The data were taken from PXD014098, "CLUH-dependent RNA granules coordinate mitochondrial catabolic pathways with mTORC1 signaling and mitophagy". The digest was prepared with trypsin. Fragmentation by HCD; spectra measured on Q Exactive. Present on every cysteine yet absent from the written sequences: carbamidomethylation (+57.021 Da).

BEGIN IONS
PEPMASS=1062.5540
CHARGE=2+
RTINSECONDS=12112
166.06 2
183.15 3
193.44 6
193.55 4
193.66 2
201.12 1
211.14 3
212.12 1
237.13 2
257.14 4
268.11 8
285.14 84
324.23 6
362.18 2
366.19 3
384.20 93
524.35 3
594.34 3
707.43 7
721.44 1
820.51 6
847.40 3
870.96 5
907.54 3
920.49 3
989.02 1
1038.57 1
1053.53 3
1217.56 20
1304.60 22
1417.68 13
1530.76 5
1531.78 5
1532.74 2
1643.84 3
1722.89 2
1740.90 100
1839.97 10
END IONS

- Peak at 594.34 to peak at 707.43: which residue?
  For a gap of 113.09, the match is leucine or isoleucine (L/I), with residue mass 113.08.

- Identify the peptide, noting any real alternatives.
  FHVPLLLSPWSYTTYRGS [confident]

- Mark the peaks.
  183.15 (PL-CO internal), 201.12 (LS internal), 211.14 (PL internal), 237.13 (HV internal), 257.14 (a2+), 285.14 (b2+), 324.23 (PLL internal), 366.19 (b3-H2O+), 384.20 (b3+), 524.35 (PLLLS internal), 594.34 (b5+), 707.43 (b6+), 820.51 (b7+), 847.40 (y7+), 870.96 (y15++), 907.54 (b8+), 920.49 (y16++), 989.02 (y17++), 1217.56 (y10+), 1304.60 (y11+), 1417.68 (y12+), 1530.76 (y13+), 1643.84 (y14+), 1722.89 (y15-H2O+), 1740.90 (y15+), 1839.97 (y16+)

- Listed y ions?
  y7, y10, y11, y12, y13, y14, y15, y16 and y17.

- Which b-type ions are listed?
  b2, b3, b5, b6, b7 and b8.

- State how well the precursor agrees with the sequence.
  The deviation from the calculated m/z of 1062.5493 is +4.4 ppm.